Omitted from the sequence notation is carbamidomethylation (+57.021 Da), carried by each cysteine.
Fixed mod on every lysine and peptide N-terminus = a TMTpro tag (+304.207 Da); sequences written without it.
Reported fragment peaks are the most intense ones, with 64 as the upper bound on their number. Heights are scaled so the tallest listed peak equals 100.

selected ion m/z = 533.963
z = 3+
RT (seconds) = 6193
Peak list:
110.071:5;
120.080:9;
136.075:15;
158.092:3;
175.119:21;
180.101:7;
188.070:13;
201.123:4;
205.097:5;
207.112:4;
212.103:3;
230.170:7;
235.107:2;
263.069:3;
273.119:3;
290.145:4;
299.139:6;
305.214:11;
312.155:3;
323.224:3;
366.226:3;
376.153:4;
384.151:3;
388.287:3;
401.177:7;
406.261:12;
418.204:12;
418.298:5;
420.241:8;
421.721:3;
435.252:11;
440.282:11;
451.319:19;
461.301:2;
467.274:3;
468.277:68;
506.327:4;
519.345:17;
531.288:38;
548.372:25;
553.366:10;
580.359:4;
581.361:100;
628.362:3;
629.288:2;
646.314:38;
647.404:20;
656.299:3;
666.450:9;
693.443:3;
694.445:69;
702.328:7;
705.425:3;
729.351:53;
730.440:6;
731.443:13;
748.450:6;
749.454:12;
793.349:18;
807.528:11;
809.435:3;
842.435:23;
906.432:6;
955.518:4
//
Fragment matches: 175.119 y1, 290.145 y2, 418.204 y3, 531.288 y4, 646.314 y5, 793.349 y6, 906.432 y7, 468.277 b1, 581.361 b2, 694.445 b3, 807.528 b4, 158.092 y1-NH3, 273.119 y2-NH3, 401.177 y3-NH3, 629.288 y5-NH3, 729.351 y6-CH4SO, 842.435 y7-CH4SO, 955.518 y8-CH4SO, 440.282 a1, 553.366 a2, 666.450 a3, 263.069 int. M[Oxidation]D, 376.153 int. LM[Oxidation]D, 136.075 imm. Y, 305.214 whole tag
Proposed sequence: YLLLM[Oxidation]DLQDR, probability 99%
Modified residues: oxidation on M5 | Formula: C65[13C]7H119N15[15N]2O21S | Monoisotopic mass: 1598.8663 Da | Share of listed intensity explained: 67% | Bonds covered: 9 of 9 | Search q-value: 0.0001 | Order not shown by the fragments: none

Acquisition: The sample was obtained from Mus musculus. Sample details: material: chondrocytes; extract: total protein (unenriched); fraction: 11. The protease used was trypsin. Acquired on Orbitrap Fusion Lumos.